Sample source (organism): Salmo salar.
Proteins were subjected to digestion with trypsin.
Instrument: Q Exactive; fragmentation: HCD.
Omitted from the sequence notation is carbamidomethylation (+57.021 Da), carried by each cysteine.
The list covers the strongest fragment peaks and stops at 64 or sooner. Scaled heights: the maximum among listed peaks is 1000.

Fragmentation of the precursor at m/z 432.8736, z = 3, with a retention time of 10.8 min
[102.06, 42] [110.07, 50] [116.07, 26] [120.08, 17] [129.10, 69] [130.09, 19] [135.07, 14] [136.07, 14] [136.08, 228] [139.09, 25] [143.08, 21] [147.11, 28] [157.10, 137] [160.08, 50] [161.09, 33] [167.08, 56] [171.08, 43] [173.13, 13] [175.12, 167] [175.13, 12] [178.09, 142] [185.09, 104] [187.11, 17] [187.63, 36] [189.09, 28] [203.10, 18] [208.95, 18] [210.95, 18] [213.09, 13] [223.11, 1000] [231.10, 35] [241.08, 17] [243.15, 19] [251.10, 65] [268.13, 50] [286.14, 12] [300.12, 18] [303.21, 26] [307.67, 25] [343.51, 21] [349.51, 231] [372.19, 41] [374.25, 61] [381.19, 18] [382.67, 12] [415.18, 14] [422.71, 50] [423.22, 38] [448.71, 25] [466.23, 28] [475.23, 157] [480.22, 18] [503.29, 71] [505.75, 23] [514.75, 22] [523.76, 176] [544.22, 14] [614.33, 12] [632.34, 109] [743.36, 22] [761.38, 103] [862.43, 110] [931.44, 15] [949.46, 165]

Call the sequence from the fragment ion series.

The precursor, m/z 432.8736 with charge state 3+, has neutral mass 1295.599 Da.

Stepping through the y ions from the C-terminus, beginning from water plus a proton (19.018):
y1 175.12: +156.10 = R
y2 303.21: +128.09 = K
y3 374.25: +71.04 = A
y4 503.29: +129.04 = E
y5 632.34: +129.05 = E
y6 761.38: +129.04 = E
y7 862.43: +101.05 = T
y8 949.46: +87.03 = S
MH+ exceeds the last y ion by 347.15, corresponding to residues left unassigned

The steps fix (347.15 Da)STEEEAKR, where a mass stands for residues that they leave open.

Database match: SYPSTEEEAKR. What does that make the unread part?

347.15: SYP, 347.148 by calculation
The whole peptide comes to 1295.599 Da, against 1295.599 measured.

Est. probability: 0.99
Assignments: 102.06 imm(E) | 136.08 imm(Y) | 157.10 PS-CO internal | 161.09 ST-CO internal | 167.08 PS-H2O internal | 171.08 ST-H2O internal | 175.12 y_1 | 185.09 PS internal | 187.63 y_3²⁺ | 189.09 ST internal | 203.10 TE-CO internal | 213.09 TE-H2O internal | 223.11 a_2 | 231.10 TE internal | 243.15 y_4-H2O²⁺ | 251.10 b_2 | 268.13 PST-H2O internal | 286.14 PST internal | 303.21 y_2 | 307.67 y_5-H2O²⁺ | 349.51 y_9³⁺ | 372.19 y_6-H2O²⁺ | 374.25 y_3 | 381.19 y_6²⁺ | 422.71 y_7-H2O²⁺ | 466.23 y_8-H2O²⁺ | 475.23 y_8²⁺ | 503.29 y_4 | 514.75 y_9-H2O²⁺ | 523.76 y_9²⁺ | 544.22 PSTEE internal | 614.33 y_5-H2O | 632.34 y_5 | 743.36 y_6-H2O | 761.38 y_6 | 862.43 y_7 | 931.44 y_8-H2O | 949.46 y_8